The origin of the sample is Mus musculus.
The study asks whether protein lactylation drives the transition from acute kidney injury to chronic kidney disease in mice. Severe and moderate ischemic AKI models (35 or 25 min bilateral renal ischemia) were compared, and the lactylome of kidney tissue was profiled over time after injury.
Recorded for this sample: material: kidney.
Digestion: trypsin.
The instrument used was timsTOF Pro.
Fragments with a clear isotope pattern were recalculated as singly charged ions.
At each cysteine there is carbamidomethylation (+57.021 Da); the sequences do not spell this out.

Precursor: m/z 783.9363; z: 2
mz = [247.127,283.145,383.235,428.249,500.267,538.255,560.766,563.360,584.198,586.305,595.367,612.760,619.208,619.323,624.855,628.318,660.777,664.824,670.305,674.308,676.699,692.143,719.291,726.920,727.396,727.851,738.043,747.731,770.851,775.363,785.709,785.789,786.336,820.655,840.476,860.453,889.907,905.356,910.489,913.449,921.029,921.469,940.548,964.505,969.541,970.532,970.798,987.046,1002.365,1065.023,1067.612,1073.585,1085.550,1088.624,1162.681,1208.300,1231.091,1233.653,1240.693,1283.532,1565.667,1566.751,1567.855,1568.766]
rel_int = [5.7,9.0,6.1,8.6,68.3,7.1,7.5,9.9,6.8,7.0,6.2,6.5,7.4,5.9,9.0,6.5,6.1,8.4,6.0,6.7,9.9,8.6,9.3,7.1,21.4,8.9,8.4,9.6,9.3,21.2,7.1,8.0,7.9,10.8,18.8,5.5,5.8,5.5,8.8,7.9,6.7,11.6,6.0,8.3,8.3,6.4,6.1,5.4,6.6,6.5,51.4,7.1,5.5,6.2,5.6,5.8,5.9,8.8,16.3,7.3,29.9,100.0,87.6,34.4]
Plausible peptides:
- NK[+86.0368]VAEVLQVPPMR [probable]
Chemical formula: C69H119N19O20S | Explained intensity: 21% | Protein: NADH dehydrogenase [ubiquinone] flavoprotein 2, mitochondrial (Ndufv2, Q9D6J6) | Location: 98-110 | Organism: Mus musculus | Observed mass: 1565.858 Da
Peak identities:
b3: 428.249
y4: 500.267
b5: 628.318
y12++: 726.920
b6: 727.396
b7: 840.476
b9: 1067.612